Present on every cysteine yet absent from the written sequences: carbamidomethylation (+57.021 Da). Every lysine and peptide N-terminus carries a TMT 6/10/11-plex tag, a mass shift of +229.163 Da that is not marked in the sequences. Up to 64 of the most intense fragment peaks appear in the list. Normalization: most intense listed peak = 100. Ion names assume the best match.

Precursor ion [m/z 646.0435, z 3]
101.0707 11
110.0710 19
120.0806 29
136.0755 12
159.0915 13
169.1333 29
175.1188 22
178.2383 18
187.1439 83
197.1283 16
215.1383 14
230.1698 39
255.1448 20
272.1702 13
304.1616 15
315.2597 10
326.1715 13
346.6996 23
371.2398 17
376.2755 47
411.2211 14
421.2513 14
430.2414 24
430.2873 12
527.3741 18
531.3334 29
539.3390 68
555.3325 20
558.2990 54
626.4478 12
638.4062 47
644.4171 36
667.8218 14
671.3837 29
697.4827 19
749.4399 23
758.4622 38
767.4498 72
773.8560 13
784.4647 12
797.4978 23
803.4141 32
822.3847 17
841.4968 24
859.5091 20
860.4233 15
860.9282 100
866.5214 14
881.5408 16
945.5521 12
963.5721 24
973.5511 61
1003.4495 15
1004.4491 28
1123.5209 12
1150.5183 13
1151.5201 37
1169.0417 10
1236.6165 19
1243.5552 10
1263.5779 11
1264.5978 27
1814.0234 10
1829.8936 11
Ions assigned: 136.0755 (imm. Y); 230.1698 (intact tag); 326.1715 (internal PVE); 376.2755 (y1); 430.2873 (b2); 531.3334 (b3); 539.3390 (y2); 638.4062 (y3); 644.4171 (b4); 749.4399 (y4-H2O); 758.4622 (b5); 767.4498 (y4); 841.4968 (b6-H2O); 859.5091 (b6); 866.5214 (y5); 945.5521 (y6-H2O); 963.5721 (y6); 973.5511 (b7)
Peptide: SLTINTNPVEVYK
Est. probability: 0.99
Monoisotopic mass: 1935.1083 Da
Precursor error: +0.2 ppm
Protein: IQ motif containing GTPase activating protein 2 (IQGAP2, A0ABI7Z515)
Position in protein: 1045-1057
Taxon: Felis catus
Neutral mass: 1935.109 Da
Residues the ladder does not order: S1-L2

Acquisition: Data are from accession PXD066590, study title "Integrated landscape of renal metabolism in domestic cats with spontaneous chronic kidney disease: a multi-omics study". Sample origin: Felis catus. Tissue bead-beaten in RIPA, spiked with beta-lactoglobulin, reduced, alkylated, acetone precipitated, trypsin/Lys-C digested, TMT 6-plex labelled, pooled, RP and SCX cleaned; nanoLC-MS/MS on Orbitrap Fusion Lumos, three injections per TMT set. Sample details: material: kidney medulla. Digestion of the proteins employed trypsin. The peptides were measured on Orbitrap Fusion Lumos.